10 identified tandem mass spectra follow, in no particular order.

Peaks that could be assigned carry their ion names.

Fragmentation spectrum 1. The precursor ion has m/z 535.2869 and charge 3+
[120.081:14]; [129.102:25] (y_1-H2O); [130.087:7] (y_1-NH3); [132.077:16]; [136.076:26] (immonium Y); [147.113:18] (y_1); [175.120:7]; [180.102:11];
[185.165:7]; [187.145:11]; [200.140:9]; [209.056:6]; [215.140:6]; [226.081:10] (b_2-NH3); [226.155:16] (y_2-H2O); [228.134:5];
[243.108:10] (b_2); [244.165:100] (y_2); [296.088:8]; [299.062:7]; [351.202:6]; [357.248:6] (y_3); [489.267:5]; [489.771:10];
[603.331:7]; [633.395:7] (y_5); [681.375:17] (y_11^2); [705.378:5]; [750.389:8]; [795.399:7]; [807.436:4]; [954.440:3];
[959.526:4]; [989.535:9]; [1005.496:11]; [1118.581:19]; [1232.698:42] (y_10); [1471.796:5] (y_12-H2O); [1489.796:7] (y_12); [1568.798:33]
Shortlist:
1. NQESNRLEYLIPK, probability 0.99
Calculated monoisotopic mass: 1602.8366 Da
Measured neutral mass: 1602.839 Da
Stretches of unproven order: S4-E8, Y9-L10

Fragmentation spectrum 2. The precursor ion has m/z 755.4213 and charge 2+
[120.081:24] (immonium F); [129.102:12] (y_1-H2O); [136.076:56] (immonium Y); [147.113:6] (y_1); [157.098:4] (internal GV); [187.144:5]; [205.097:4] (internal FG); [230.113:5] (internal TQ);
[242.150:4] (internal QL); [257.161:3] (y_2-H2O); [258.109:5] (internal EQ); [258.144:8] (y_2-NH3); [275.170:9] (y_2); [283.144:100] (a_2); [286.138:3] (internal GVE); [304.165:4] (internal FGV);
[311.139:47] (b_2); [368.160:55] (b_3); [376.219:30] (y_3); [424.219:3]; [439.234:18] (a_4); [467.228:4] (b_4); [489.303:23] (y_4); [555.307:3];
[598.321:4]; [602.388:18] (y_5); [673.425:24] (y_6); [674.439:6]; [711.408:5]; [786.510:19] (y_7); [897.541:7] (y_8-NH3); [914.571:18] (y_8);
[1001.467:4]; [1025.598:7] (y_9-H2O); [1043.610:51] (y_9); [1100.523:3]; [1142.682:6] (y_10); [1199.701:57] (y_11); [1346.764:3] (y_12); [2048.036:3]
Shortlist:
1. YFGVEQLALLTQK, probability 0.99
Calculated monoisotopic mass: 1508.8239 Da
Measured neutral mass: 1508.828 Da
Stretches of unproven order: none

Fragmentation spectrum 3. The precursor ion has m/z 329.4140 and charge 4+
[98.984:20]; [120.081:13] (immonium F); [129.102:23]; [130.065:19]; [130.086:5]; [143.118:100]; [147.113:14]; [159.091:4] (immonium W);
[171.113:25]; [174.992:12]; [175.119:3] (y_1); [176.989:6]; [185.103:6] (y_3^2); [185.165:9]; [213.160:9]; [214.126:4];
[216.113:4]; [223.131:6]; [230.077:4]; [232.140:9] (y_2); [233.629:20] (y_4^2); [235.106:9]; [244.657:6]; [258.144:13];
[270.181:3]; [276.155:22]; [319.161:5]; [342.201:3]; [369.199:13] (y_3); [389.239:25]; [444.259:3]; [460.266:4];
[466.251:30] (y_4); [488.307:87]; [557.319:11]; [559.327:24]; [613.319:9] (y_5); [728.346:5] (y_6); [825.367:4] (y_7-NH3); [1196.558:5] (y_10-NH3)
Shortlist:
1. TKGWNDFPHGR, probability 0.99
Calculated monoisotopic mass: 1313.6265 Da
Measured neutral mass: 1313.627 Da
Stretches of unproven order: T1-N5

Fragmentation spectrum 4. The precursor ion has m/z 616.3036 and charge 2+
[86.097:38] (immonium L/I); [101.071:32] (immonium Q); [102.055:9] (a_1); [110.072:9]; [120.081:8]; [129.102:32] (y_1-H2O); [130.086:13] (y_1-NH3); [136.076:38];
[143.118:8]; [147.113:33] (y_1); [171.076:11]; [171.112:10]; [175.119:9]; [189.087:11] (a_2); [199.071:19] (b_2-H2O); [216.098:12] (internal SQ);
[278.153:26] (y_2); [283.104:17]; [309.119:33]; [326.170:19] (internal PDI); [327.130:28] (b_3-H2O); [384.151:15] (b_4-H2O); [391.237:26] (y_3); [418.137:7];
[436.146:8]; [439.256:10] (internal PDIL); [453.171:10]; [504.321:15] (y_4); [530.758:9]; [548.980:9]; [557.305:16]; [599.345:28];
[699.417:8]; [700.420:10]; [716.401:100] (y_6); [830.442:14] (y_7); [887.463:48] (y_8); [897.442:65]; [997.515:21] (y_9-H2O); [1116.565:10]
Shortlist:
1. ESQGNPDILMK, probability 0.99
Calculated monoisotopic mass: 1230.5914 Da
Measured neutral mass: 1230.593 Da
Stretches of unproven order: E1-Q3, P6-D7

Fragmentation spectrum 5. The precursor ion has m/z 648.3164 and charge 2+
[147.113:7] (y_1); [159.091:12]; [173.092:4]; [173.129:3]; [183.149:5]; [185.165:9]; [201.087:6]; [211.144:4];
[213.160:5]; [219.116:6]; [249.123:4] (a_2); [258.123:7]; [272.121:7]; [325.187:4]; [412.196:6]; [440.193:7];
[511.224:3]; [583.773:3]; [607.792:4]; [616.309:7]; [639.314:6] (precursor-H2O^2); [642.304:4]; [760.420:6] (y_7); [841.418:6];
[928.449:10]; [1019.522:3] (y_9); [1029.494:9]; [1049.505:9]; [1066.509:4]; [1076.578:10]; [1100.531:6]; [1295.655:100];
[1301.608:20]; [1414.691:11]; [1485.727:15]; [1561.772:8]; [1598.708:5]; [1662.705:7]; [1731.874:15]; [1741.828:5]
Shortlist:
1. FEC(cam)VVVNAETK, probability 0.90
Calculated monoisotopic mass: 1294.6227 Da
Measured neutral mass: 1294.618 Da
Stretches of unproven order: F1-E2, C3-V4, V5-T10

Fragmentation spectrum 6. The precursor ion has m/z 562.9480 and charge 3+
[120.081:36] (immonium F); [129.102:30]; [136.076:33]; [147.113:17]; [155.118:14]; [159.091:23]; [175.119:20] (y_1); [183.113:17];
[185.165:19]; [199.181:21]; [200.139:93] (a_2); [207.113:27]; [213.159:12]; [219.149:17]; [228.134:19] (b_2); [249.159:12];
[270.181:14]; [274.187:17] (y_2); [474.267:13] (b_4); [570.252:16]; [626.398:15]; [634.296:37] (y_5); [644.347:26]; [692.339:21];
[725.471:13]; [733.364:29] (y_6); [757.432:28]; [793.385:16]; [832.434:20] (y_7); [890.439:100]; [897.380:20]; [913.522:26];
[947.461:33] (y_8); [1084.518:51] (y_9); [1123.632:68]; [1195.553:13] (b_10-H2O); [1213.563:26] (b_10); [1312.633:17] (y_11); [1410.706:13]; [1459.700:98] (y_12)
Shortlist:
1. NIFVEHDVVC(cam)AEVR, probability 0.99
Calculated monoisotopic mass: 1685.8195 Da
Measured neutral mass: 1685.822 Da
Stretches of unproven order: N1-I2, A11-E12

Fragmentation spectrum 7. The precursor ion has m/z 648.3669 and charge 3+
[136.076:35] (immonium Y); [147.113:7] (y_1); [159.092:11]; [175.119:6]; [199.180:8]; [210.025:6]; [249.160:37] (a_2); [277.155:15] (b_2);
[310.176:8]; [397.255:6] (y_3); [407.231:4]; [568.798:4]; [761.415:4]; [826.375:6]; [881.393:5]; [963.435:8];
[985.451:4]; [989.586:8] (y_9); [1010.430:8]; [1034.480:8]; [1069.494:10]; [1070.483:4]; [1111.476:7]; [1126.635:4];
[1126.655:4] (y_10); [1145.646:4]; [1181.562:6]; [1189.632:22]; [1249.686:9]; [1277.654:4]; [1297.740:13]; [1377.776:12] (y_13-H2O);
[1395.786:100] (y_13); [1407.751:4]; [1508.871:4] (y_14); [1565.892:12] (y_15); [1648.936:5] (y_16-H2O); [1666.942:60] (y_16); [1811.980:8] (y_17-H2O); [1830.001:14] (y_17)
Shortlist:
1. IYTGIPTAHGALLTHHLK, probability 0.99
Calculated monoisotopic mass: 1942.0789 Da
Measured neutral mass: 1942.079 Da
Stretches of unproven order: P6-A8, G10-H15, H16-L17

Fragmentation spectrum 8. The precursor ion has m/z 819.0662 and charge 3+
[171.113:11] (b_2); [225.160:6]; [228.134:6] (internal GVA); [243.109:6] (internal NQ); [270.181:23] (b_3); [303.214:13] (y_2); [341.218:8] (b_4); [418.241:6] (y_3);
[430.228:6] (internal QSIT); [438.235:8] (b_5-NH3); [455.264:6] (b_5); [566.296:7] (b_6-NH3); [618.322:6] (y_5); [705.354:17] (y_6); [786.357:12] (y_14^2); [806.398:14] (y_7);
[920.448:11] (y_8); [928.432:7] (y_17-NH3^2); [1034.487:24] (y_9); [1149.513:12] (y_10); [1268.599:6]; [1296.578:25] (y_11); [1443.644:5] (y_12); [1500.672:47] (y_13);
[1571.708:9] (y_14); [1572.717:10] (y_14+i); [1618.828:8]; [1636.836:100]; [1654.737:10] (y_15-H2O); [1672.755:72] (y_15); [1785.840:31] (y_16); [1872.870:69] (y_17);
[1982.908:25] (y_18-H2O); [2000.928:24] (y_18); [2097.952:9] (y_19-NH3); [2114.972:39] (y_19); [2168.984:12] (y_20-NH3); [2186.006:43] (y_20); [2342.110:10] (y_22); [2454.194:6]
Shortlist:
1. LGVANQSITAGFFDNNTSAEDRK, probability 0.99
Calculated monoisotopic mass: 2454.1775 Da
Measured neutral mass: 2454.177 Da
Stretches of unproven order: A19-E20, R22-K23

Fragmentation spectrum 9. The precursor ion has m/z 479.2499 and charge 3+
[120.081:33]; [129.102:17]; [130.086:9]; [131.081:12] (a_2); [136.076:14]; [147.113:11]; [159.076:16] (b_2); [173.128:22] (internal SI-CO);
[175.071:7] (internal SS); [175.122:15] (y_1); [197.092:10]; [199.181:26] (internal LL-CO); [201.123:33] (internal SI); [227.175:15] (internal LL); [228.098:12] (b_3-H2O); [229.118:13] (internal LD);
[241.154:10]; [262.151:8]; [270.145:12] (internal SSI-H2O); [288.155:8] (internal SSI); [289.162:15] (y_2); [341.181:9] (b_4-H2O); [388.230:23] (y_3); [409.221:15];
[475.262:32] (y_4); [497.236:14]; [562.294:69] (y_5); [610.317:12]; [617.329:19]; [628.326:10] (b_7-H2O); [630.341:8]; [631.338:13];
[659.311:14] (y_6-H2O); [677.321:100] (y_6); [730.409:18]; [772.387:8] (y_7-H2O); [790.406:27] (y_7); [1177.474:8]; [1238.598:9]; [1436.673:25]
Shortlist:
1. ASSISSLLDSSVNR, probability 0.99
Calculated monoisotopic mass: 1434.7314 Da
Measured neutral mass: 1434.728 Da
Stretches of unproven order: A1-S2, S3-L7

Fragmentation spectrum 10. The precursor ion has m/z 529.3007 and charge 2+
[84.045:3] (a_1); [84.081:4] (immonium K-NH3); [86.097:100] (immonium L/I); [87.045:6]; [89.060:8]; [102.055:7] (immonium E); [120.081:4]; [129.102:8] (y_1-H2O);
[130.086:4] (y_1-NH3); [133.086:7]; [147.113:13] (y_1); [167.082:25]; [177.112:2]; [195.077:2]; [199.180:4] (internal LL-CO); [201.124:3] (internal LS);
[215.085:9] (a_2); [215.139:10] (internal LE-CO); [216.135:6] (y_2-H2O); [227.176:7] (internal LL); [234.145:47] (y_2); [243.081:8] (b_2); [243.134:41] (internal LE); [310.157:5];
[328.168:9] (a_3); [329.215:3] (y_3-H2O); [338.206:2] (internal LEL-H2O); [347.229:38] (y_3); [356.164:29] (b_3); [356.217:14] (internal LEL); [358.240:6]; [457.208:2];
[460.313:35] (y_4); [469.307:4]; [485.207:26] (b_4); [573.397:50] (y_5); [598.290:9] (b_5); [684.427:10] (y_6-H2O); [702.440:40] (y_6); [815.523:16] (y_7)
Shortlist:
1. (pyro)-QMLELLLSK, probability 0.99
Calculated monoisotopic mass: 1056.5889 Da
Measured neutral mass: 1056.587 Da
Stretches of unproven order: Q1-M2

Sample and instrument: The biological source of the sample is Arabidopsis thaliana. The sample was digested using trypsin. Data acquired on Q Exactive HF. Charge deconvolution was applied to those fragments whose charge was readable.